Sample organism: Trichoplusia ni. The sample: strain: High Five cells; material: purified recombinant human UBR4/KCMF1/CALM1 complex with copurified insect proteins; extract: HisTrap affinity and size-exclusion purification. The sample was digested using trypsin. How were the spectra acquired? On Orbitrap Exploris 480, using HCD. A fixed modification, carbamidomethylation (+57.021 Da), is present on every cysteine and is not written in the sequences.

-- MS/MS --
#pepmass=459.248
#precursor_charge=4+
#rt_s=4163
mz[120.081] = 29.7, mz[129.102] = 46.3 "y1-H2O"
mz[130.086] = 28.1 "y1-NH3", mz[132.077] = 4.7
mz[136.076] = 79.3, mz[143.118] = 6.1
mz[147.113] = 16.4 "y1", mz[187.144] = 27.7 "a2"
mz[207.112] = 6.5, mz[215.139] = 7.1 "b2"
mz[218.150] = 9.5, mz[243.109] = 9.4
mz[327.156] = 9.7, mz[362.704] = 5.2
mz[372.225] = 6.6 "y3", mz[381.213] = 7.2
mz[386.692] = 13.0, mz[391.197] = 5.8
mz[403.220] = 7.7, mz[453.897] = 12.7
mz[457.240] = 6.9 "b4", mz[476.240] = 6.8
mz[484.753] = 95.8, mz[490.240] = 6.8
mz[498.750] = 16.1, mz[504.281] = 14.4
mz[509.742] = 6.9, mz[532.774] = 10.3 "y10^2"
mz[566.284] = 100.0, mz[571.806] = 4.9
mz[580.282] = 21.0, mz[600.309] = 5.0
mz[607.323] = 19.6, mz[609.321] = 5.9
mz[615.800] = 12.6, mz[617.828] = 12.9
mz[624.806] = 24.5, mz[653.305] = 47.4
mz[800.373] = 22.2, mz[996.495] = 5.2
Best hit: TINQVTLLGRVGADPQK plus an aluminium ion in place of three protons (+23.958 Da), site not determined - low